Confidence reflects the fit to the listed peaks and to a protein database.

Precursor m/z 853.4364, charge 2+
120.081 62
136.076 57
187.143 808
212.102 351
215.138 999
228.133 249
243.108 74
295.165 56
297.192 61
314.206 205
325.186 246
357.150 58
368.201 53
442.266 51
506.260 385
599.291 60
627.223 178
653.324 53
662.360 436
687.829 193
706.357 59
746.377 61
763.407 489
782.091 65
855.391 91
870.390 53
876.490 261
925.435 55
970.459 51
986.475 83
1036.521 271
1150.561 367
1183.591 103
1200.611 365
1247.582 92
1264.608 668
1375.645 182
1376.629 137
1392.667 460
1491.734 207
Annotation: 295.165 (y2 +IY), 506.260 (y4 +PN), 662.360 (y5 +R), 763.407 (y6 +T), 876.490 (y7 +L), 1036.521 (y8 +C(cam)), 1150.561 (y9 +N), 1264.608 (y10 +N), 1392.667 (y11 +Q), 1491.734 (y12 +V), 746.377 (y12++), 215.138 (b2 +TL), 314.206 (b3 +V), 442.266 (b4 +Q), 1200.611 (b10), 706.357 (b12++ +PN), 1247.582 (y10-NH3), 1375.645 (y11-NH3), 687.829 (y11-H2O++), 653.324 (b6-NH3), 1183.591 (b10-NH3), 187.143 (a2), 212.102 (int. PN), 228.133 (int. VQ), 243.108 (int. QN), 325.186 (int. PNI), 357.150 (int. QNN), 368.201 (int. RPN), 136.076 (imm(Y))
Best match: TLVQNNC(cam)LTRPNIY
Estimated confidence: almost certain
Other contenders: n/a
Theoretical neutral mass: 1704.8617 Da
Precursor error: -2.0 ppm
Intensity explained: 90%
Protein's organism: Homo sapiens
Order not shown by the fragments: T1-L2, P11-N12, I13-Y14

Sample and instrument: Sampled organism(s): Homo sapiens. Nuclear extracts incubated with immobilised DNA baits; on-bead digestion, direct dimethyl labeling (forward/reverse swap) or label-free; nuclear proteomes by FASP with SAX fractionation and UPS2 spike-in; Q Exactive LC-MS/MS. Recorded for this sample: strain: K562; treatment: none (nuclear proteome); extract: nuclear extract, FASP digest; method: label-free, UPS2 spike-in. Ion dissociation was performed by HCD.